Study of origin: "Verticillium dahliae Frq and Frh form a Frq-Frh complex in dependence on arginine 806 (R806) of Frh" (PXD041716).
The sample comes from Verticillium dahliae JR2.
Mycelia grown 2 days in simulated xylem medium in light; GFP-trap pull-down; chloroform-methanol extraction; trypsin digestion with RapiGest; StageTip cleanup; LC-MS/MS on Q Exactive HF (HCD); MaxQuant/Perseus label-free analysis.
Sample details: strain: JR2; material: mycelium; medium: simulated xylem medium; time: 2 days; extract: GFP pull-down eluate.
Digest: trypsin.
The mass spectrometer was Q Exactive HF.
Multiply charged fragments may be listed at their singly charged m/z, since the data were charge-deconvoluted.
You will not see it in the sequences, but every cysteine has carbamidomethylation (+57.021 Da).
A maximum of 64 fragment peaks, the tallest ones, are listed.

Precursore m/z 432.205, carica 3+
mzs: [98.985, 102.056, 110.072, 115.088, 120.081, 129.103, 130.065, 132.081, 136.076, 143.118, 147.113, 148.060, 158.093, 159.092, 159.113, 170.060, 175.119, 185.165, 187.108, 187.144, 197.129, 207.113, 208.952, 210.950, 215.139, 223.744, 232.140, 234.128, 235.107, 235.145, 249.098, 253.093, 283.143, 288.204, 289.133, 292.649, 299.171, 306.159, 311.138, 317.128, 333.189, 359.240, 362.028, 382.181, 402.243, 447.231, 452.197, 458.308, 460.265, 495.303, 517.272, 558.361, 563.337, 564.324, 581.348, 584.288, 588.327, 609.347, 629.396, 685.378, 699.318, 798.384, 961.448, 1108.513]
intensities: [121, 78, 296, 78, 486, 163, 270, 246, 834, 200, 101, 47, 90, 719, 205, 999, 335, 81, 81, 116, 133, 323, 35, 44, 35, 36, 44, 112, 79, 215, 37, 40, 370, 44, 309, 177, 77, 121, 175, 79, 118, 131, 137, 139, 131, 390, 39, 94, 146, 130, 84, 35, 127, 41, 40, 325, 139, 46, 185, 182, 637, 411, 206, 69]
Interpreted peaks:
m/z 175.119: y1 +R
m/z 232.140: y2 +G
m/z 333.189: y3 +T
m/z 447.231: y4 +N
m/z 584.288: y5 +H
m/z 292.649: y5++
m/z 699.318: y6 +D
m/z 798.384: y7 +V
m/z 961.448: y8 +Y
m/z 1108.513: y9 +F
m/z 158.093: y1-NH3
m/z 306.159: a2
m/z 253.093: internal-DH
m/z 283.143: internal-FY-CO
m/z 311.138: internal-FY
m/z 110.072: immonium H
m/z 120.081: immonium F
m/z 136.076: immonium Y
m/z 159.092: immonium W
Top hit: WFYVDHNTGR
ID confidence: very high, 99%
Other possibilities: none
Modifications: none
Molecular formula: C60H79N17O16
Theoretical neutral mass: 1293.5891 Da
Share of listed intensity explained: 49%
Bonds covered: 9 of 9
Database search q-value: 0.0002
Residues whose order the peaks leave open: none